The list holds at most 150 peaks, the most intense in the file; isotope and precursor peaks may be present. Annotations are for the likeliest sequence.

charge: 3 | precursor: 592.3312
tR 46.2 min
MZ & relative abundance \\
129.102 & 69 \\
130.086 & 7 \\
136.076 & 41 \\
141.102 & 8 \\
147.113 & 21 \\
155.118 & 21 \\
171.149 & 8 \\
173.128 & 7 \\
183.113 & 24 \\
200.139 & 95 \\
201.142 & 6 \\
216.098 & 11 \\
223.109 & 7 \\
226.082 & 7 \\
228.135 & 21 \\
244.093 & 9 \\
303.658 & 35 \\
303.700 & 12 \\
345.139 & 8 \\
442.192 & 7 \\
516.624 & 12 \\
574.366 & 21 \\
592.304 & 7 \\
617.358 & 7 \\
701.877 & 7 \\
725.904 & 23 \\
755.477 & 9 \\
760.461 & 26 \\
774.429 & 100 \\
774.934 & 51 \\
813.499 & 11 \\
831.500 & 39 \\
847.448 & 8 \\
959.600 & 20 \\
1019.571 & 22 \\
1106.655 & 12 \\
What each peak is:
ion	m/z
y(1)	147.113
y(5)	574.366
y(7)	760.461
y(8)	831.500
y(9)	959.600
y(10)	1106.655
y(13)^2+	725.904
y(14)^2+	774.429
y(14)^3+	516.624
b(2)	228.135
y(1)-18	129.102
y(1)-17	130.086
y(8)-18	813.499
a(2)	200.139
internal SEQ	345.139
internal PSEQ	442.192
a(2) isotope	201.142
y(14)^2+ isotope	774.934
Possible peptides:
1) NLPSEQFKASVSALRK (prob. 0.99)
Theoretical neutral mass: 1773.9737 Da; Precursor mass error: -1.1 ppm; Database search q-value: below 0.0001; Protein: Rhodanese-like domain-containing protein (IGS65_005215, A0AAX1JZH3); Position in protein: 66-81; Order not fixed by the main ion series: N1-L2, S4-Q6, S10-V11, S12-R15

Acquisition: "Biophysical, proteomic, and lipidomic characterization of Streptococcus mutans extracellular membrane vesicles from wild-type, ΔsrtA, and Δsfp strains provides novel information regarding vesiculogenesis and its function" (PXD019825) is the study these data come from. Derived from Streptococcus mutans serotype C. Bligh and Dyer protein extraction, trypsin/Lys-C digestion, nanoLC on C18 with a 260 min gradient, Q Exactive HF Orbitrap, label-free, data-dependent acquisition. The sample: material: cytoplasmic membrane; medium: Terleckyj defined medium; genotype: wild type. Digestion: trypsin. These spectra were measured on Q Exactive HF.